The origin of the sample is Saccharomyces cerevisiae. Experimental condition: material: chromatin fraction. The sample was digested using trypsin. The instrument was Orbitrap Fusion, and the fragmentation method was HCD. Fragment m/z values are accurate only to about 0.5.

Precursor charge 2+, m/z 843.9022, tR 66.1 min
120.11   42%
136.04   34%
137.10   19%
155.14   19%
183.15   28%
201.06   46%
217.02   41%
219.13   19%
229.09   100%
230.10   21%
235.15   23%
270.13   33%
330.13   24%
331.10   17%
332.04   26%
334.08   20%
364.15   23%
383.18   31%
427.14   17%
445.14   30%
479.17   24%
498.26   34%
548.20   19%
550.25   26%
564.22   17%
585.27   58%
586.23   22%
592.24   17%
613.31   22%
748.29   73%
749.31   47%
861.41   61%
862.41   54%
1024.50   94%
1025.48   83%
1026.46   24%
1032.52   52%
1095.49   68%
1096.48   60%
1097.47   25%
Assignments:
155.14: y1 +K(+8.01)
270.13: y2 +D
383.18: y3 +L
498.26: y4 +D
585.27: y5 +S
748.29: y6 +Y
861.41: y7 +L
1024.50: y8 +Y
1095.49: y9 +A
548.20: y9²⁺
229.09: b2 +LD
330.13: b3 +T
445.14: b4 +D
592.24: b5 +F
427.14: b4-H2O
201.06: a2
564.22: a5
120.11: imm F
136.04: imm Y
586.23: y5+i
1096.48: y9+i
Peptide call: LDTDFAYLYSDLDK(+8.01) [near certain]
Chemical formula: C71[13C]6H111N13[15N]2O27 | Precursor mass error: -1.0 ppm | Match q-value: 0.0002 | Protein: Lanosterol 14-alpha demethylase CYP51 (ERG11, P10614) | Location: 221-234 | Organism: Saccharomyces cerevisiae | Precursor neutral mass: 1685.790 Da | Order not fixed by the main ion series: L1-D2